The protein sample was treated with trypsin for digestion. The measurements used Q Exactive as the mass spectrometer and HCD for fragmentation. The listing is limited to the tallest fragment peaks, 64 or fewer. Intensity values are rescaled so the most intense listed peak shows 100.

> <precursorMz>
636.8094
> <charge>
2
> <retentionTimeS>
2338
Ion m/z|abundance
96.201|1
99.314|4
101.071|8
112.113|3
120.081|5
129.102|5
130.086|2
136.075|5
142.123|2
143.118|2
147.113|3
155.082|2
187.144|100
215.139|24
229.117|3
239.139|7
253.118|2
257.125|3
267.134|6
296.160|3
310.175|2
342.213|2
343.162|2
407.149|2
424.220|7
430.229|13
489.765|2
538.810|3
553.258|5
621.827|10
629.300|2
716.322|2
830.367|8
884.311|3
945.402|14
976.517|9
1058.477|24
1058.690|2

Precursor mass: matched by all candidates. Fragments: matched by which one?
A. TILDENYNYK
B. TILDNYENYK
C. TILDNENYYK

Answer: B
Match counts for b and y ions: 7 for A, 9 for B and 7 for C.

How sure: almost certain, 99%
Identified fragments: 129.10 y1-18, 130.09 y1-17, 136.08 imm. Y, 147.11 y1, 187.14 a2, 215.14 b2, 229.12 int LD, 310.18 y2, 343.16 int LDN, 424.22 y3, 553.26 y4, 716.32 y5, 830.37 y6, 945.40 y7, 1058.48 y8